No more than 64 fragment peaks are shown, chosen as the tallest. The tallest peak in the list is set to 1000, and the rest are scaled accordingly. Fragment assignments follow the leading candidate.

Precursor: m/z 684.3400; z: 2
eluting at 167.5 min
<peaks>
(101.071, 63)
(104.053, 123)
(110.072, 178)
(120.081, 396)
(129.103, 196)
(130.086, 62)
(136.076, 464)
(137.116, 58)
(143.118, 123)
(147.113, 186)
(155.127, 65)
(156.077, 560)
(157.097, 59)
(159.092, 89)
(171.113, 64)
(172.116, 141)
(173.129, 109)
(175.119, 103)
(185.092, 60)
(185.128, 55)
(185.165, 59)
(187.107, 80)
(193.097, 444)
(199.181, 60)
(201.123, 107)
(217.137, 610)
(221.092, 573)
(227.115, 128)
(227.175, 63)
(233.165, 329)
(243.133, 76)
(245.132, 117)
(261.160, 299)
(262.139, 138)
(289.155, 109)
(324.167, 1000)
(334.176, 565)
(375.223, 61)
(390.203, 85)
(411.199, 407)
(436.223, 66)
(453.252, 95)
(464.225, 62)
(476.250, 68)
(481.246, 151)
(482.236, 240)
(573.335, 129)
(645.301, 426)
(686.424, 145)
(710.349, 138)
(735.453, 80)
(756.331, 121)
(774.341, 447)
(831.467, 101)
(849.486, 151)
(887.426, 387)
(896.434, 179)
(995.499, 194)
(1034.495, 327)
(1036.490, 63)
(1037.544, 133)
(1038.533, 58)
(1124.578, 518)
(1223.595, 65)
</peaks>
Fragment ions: 156.077 is y1 | 227.115 is y2 | 324.167 is y3 | 411.199 is y4 | 482.236 is y5 | 645.301 is y6 | 774.341 is y7 | 887.426 is y8 | 1034.495 is y9 | 221.092 is b2 | 334.176 is b3 | 481.246 is b4 | 464.225 is y5-H2O | 756.331 is y7-H2O | 193.097 is a2 | 453.252 is a4 | 157.097 is internal-SP-CO | 185.092 is internal-SP | 233.165 is internal-IF-CO | 243.133 is internal-LE | 261.160 is internal-IF | 390.203 is internal-FLE | 110.072 is H immonium | 120.081 is F immonium | 136.076 is Y immonium
Proposed sequence: GYIFLEYASPAH
Probability correct: 0.99
Competing matches: none in contention
Mods: none | Elemental formula: C66H90N14O18 | Mass error: +7.1 ppm | Intensity explained: 61% | From protein: Eukaryotic translation initiation factor 3 subunit B (EIF3B, P55884) | Location: 231-242 | Measured neutral mass: 1366.665 Da | Residues the ladder does not order: G1-Y2

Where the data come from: Species of origin: Homo sapiens. Conditions of this sample: material: formalin-fixed paraffin-embedded tumor tissue; clinical group: diffuse large B-cell lymphoma; mixed: patient tumor and super-SILAC cell line standard; extract: tryptic peptides, strong anion exchange fractionation. Ions fragmented via HCD.